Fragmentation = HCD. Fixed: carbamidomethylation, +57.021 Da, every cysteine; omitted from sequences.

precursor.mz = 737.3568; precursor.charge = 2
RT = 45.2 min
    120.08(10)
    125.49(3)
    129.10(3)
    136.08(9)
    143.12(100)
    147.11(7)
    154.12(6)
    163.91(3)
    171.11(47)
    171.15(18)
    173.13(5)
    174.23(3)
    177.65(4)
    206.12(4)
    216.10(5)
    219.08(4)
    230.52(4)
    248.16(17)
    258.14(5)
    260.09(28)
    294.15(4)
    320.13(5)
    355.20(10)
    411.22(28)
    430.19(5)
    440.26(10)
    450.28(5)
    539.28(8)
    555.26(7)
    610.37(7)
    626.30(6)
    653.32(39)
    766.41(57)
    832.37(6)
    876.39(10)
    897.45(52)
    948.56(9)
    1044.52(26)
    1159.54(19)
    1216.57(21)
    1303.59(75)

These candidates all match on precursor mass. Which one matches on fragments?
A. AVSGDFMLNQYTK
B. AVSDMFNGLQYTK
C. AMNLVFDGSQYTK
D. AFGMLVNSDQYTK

Pick A, AVSGDFMLNQYTK. b and y ions with a match: 14 for A, 9 for B, 4 for C and 4 for D.

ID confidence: 0.99
Peak identities:
  120.08 imm F
  129.10 y1-H2O+
  136.08 imm Y
  143.12 a2+
  147.11 y1+
  171.11 b2+
  248.16 y2+
  258.14 b3+
  260.09 int. SGD
  411.22 y3+
  430.19 b5+
  539.28 y4+
  653.32 y5+
  766.41 y6+
  897.45 y7+
  1044.52 y8+
  1159.54 y9+
  1216.57 y10+
  1303.59 y11+